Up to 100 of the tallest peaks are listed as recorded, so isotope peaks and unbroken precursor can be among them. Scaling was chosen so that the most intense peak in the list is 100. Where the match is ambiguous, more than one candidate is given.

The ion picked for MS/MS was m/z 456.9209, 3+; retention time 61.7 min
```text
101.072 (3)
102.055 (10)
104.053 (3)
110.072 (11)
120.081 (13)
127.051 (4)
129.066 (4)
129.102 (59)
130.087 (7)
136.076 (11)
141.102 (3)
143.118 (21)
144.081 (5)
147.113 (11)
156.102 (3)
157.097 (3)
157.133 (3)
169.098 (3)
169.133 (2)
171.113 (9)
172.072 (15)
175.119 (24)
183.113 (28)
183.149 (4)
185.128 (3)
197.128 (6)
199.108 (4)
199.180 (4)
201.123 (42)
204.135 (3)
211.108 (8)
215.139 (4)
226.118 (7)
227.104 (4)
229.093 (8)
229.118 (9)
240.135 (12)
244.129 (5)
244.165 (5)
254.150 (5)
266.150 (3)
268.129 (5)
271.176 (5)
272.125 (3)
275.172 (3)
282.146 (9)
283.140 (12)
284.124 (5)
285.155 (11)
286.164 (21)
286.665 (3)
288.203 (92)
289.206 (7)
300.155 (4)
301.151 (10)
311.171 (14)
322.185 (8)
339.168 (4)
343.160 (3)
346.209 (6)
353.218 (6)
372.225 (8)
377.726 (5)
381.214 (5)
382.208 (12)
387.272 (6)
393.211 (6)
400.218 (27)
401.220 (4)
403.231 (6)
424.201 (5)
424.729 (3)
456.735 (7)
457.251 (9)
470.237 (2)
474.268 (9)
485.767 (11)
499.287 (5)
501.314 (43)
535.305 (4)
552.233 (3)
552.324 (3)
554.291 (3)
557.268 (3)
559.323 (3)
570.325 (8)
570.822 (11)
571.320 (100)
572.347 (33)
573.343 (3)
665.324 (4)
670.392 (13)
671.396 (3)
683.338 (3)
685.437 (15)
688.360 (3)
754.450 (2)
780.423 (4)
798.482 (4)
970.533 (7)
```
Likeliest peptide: EVAVGDKVPADIR [0.50]; EVAVGDKVPADLR [0.50]
These differ only by I and L, which have the same mass.
Measured neutral mass: 1367.741 Da
Peak identities (best match): y1 = 175.119 | y2 = 288.203 | y3 = 403.231 | y4 = 474.268 | y5 = 571.320 | y5²⁺ = 286.164 | y6 = 670.392 | y7 = 798.482 | y9 = 970.533 | y9²⁺ = 485.767 | y10²⁺ = 535.305 | y11²⁺ = 570.822 | b2 = 229.118 | b3 = 300.155 | y2-NH3 = 271.176 | y5-NH3 = 554.291 | b2-H2O = 211.108 | b3-H2O = 282.146 | b4-H2O = 381.214 | b8-H2O = 780.423 | a1 = 102.055 | a2 = 201.123 | int. VGD = 272.125 | int. PAD = 284.124 | int. GDK = 301.151 | int. AVGD = 343.160 | int. VGDK = 400.218 | y5²⁺ isotope = 286.665 | y2 isotope = 289.206 | int. VGDK isotope = 401.220 | y6 isotope = 671.396

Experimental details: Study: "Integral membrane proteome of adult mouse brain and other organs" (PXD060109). Source organism: Mus musculus. Experimental condition: genotype: wild type; material: skeletal muscle; extract: integral membrane fraction (carbonate-extracted); time: adult. Peptides were generated by digestion with trypsin.